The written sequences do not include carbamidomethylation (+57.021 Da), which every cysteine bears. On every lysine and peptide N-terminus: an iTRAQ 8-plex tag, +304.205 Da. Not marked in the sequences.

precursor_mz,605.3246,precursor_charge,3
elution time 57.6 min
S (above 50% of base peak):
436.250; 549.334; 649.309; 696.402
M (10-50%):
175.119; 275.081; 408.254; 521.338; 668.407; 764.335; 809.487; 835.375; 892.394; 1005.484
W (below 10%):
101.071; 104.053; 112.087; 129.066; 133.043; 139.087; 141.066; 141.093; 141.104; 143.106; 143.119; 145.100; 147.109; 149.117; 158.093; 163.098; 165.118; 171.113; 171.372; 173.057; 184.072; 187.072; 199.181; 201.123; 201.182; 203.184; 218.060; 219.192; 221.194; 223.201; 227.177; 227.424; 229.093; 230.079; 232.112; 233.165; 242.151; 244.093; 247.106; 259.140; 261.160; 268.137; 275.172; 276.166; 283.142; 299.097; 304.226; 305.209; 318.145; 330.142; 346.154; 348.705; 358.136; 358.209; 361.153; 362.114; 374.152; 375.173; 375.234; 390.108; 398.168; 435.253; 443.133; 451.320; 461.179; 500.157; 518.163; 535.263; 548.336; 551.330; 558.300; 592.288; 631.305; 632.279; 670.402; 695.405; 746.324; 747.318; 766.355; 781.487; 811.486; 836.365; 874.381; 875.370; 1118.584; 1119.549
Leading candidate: MLFLLGADGGCVTR
Chance of being right: 99%
Alternative assignments: -
Modifications: only the fixed ones; Chemical formula: C72[13C]7H132N21[15N]O22S2; Calculated mass: 1812.9533 Da; Precursor error: -0.7 ppm; Matched intensity: 84%; Neutral mass: 1812.952 Da; Residues the ladder does not order: none
Assignments:
m/z 101.071: int. GA-CO
m/z 104.053: imm(M)
m/z 112.087: imm(R-NH3)
m/z 129.066: int. GA
m/z 133.043: imm(C(cam))
m/z 143.119: int. LG-CO
m/z 158.093: y1-NH3
m/z 171.113: int. LG
m/z 173.057: int. DG
m/z 175.119: y1
m/z 187.072: int. AD
m/z 199.181: int. LL-CO
m/z 201.123: int. VT
m/z 218.060: int. GC
m/z 227.177: int. LL
m/z 233.165: int. LF-CO
m/z 242.151: int. LGA
m/z 244.093: int. GAD
m/z 259.140: y2-NH3
m/z 261.160: int. LF
m/z 268.137: y4++
m/z 275.081: int. GGC
m/z 276.166: y2
m/z 358.209: y3-NH3
m/z 361.153: int. CVT
m/z 374.152: y7-NH3++
m/z 375.234: y3
m/z 390.108: int. DGGC
m/z 408.254: a1
m/z 436.250: b1
m/z 521.338: a2
m/z 535.263: y4
m/z 549.334: b2
m/z 592.288: y5
m/z 631.305: y6-H2O
m/z 632.279: y6-NH3
m/z 649.309: y6
m/z 668.407: a3
m/z 696.402: b3
m/z 746.324: y7-H2O
m/z 747.318: y7-NH3
m/z 764.335: y7
m/z 809.487: b4
m/z 835.375: y8
m/z 874.381: y9-H2O
m/z 875.370: y9-NH3
m/z 892.394: y9
m/z 1005.484: y10

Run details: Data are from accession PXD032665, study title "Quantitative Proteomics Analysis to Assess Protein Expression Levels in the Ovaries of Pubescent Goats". Sample origin: Capra hircus. Sample conditions: strain: Anhui white goat; material: ovary; itraq mix: prepubertal and pubertal ovaries. Peptides were generated by digestion with trypsin. Analysis was carried out on Q Exactive HF.